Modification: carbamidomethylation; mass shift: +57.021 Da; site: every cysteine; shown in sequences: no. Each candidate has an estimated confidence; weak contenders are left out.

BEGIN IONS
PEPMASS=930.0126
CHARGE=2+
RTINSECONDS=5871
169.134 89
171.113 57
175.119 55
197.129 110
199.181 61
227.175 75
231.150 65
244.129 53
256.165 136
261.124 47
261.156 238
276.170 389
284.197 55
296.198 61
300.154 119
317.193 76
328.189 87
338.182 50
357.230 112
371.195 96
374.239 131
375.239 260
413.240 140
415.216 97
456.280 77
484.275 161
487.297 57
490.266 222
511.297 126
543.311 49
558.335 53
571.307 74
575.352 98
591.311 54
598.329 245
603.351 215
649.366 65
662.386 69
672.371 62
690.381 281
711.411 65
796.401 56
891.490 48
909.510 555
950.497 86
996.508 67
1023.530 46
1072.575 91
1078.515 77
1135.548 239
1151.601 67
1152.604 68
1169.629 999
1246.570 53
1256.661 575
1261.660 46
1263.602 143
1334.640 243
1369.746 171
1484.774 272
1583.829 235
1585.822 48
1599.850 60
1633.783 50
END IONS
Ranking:
#1 FKVDLSPYPTISHINK [very likely, 90%]
Modified residues: none | Error: +6.3 ppm | Share of listed intensity explained: 68% | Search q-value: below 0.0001 | Protein's organism: Rattus norvegicus | Measured neutral mass: 1858.011 Da
Annotated peaks: y2-NH3 (244.129); int. PY (261.124); y2 (261.156); b2 (276.170); int. VDL (328.189); int. ISH (338.182); b3-H2O (357.230); y3 (374.239); b3 (375.239); int. VDLS (415.216); int. KVDL (456.280); b4 (490.266); y4 (511.297); a5 (575.352); y5 (598.329); b5 (603.351); int. PTISHI (649.366); a6 (662.386); b6-H2O (672.371); b6 (690.381); y6 (711.411); y8 (909.510); b8 (950.497); y9 (1072.575); y10-NH3 (1152.604); y10 (1169.629); y11 (1256.661); y12 (1369.746); y13 (1484.774); y14 (1583.829)
Another precursor seems to contribute: LLGEIAQGNENYAGIAAR [z=2] - y1 (175.119); b2 (227.175); b3 (284.197); y3 (317.193); b4 (413.240); y5 (487.297); y6 (558.335); y11 (1135.548); y12 (1263.602); y13 (1334.640); y16 (1633.783)

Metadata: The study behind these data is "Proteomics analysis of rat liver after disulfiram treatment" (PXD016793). The sample originates from Rattus norvegicus. Protease: trypsin. Acquisition: HCD on Q Exactive.